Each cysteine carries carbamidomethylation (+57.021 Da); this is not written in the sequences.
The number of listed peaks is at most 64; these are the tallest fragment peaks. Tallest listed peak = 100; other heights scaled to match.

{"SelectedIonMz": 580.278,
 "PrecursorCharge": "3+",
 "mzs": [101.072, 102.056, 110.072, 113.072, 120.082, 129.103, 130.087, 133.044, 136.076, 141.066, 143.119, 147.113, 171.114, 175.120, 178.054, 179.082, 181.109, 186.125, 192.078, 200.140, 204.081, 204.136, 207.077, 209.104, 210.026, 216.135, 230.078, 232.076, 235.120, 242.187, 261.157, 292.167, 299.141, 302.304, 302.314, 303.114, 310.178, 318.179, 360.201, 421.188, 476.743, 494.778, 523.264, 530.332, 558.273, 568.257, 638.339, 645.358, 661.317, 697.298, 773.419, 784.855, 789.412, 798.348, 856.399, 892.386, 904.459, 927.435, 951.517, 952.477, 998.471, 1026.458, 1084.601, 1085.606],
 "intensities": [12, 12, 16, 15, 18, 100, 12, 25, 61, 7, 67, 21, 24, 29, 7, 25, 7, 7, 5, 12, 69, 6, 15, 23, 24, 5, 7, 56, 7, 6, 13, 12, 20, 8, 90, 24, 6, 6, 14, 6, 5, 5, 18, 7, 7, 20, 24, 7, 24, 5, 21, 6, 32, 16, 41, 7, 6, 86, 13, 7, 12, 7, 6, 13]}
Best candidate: AVNDQGKEVTEFCNK
Confidence: 0.99
Modified residues: only the fixed ones; Molecular formula: C72H115N21O27S; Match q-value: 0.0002; Neutral mass: 1737.812 Da
Assigned peaks:
101.07: immonium Q
102.06: immonium E
120.08: immonium F
129.10: y1-18
130.09: y1-17
133.04: immonium C(cam)
143.12: a2
147.11: y1
171.11: b2
261.16: y2
421.19: y3
568.26: y4
661.32: y11-18^2
697.30: y5
784.86: y13^2
798.35: y6
1026.46: y8

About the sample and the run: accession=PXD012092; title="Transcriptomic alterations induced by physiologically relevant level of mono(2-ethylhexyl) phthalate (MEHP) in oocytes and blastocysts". The sample originates from Bos taurus. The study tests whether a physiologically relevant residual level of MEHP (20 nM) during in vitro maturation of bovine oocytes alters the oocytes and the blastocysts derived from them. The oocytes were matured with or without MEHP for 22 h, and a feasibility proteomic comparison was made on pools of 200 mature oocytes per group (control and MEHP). Recorded for this sample: material: in vitro matured oocytes (pool of 200). enzyme=trypsin. Note that the instrument was Q Exactive.